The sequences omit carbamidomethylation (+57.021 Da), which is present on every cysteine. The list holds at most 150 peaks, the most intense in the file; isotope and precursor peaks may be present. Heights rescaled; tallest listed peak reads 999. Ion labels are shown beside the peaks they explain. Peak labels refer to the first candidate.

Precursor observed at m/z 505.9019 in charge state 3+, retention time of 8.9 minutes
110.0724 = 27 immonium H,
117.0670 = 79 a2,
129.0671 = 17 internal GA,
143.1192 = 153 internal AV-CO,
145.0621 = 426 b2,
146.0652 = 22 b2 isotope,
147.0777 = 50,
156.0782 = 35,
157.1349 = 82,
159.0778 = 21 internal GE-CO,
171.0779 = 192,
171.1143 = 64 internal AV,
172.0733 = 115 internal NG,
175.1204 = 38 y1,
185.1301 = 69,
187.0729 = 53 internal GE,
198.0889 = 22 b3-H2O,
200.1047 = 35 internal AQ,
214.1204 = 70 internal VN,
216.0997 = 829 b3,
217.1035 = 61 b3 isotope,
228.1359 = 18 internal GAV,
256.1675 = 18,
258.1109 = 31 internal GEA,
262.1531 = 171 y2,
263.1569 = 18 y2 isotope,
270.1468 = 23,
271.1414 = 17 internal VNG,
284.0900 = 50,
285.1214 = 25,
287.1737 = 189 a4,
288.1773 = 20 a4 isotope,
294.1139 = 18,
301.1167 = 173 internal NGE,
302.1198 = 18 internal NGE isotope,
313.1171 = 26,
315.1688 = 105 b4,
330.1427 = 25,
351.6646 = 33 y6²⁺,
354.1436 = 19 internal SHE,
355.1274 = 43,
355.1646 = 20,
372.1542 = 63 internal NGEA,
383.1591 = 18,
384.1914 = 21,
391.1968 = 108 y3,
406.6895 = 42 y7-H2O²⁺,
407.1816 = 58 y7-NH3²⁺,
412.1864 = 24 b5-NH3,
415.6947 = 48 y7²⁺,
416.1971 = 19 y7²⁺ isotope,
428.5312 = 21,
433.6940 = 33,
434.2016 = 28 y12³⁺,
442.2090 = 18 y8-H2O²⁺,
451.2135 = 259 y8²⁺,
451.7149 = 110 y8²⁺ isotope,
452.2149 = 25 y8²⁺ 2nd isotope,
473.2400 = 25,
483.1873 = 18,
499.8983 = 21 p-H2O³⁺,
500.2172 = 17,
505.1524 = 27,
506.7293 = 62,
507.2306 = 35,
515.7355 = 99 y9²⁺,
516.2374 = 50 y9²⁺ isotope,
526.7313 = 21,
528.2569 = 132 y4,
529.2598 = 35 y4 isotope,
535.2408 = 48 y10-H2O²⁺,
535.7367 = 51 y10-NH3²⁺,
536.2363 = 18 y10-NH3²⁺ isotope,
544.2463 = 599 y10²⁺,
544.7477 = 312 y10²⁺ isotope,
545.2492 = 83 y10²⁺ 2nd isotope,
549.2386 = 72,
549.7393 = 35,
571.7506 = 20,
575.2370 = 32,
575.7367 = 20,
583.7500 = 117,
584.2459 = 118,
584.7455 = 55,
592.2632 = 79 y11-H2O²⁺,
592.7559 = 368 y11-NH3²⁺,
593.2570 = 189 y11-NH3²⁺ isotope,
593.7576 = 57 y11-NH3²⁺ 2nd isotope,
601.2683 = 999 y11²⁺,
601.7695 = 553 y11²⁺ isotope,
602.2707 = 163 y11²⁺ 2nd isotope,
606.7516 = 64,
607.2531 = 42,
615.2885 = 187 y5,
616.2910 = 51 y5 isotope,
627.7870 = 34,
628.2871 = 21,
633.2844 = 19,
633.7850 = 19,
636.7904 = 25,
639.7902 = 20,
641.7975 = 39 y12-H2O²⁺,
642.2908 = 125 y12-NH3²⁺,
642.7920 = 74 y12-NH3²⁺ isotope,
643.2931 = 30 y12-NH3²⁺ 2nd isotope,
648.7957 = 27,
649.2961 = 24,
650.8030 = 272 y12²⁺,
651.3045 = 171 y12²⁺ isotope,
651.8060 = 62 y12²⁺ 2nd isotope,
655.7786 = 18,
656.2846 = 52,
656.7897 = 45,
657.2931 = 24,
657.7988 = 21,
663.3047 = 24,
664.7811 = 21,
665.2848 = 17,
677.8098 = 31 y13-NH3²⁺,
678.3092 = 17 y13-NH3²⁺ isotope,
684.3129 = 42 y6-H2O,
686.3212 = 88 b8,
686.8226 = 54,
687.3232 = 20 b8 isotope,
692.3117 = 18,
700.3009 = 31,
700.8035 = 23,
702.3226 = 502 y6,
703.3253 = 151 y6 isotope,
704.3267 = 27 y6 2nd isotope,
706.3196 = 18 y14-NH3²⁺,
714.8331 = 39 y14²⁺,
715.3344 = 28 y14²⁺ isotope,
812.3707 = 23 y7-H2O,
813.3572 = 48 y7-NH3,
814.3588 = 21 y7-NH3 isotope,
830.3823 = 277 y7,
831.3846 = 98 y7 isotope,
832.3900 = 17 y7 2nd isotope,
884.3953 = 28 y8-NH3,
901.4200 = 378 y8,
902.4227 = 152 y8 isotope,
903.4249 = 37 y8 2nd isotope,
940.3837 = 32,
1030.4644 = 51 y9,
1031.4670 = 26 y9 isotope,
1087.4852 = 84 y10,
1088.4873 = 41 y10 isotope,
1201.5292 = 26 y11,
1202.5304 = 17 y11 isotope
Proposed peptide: SGAVNGEAQSSHESR [99%]
Modified residues: none | Molecular formula: C58H94N22O26 | Calculated mass: 1514.6710 Da | Precursor error: +8.5 ppm | Measured neutral mass: 1514.684 Da

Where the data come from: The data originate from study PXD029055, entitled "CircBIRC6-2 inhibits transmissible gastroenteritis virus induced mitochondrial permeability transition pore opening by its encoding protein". Biological source: Sus scrofa domesticus. Conditions of this sample: strain: IPEC-J2; material: cells; genotype: overexpression of Flag-BIRC6-236aa; treatment: TGEV infection; dose: 1 MOI; time: 12 h after infection. Proteins were digested with trypsin. Run on Orbitrap Fusion Lumos, fragmented with HCD.